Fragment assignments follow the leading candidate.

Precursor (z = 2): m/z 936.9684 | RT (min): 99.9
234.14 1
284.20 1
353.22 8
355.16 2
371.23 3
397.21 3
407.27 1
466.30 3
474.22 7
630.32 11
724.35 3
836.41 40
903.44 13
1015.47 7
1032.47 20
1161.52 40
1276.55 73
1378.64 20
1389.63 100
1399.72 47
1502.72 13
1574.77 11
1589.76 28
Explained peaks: 474.22 [y(5)]; 630.32 [y(6) +R]; 903.44 [y(8) +C[Carbamidomethyl]L]; 1032.47 [y(9) +E]; 1161.52 [y(10) +E]; 1276.55 [y(11) +D]; 1389.63 [y(12) +L]; 1502.72 [y(13) +I]; 1589.76 [y(14) +S]; 284.20 [b(3) +GII]; 371.23 [b(4) +S]; 1399.72 [b(12)]; 353.22 [b(4)-H2O]; 466.30 [b(5)-H2O]; 355.16 [internal PGEA]
Proposed peptides:
1. GIISILDEEC[Carbamidomethyl]LRPGEAT (prob. 0.99)
Modifications: carbamidomethylation on C10
Elemental formula: C79H133N21O29S
Precursor error: -4.1 ppm
Backbone bonds with an ion: 9 of 16
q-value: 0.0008
From protein: Unconventional myosin-Ic (MYO1C, O00159)
Species: Homo sapiens
Observed mass: 1871.922 Da
Cleavage: one end was not made by the enzyme

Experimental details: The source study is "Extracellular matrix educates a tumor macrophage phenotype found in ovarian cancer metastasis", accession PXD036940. Sample source (organism): Homo sapiens. Sample conditions: clinical group: ovarian cancer metastasis; extract: ECM enrichment, urea solubilization, trypsin digest. The sample was digested using trypsin. Tandem mass spectra were obtained on Q Exactive.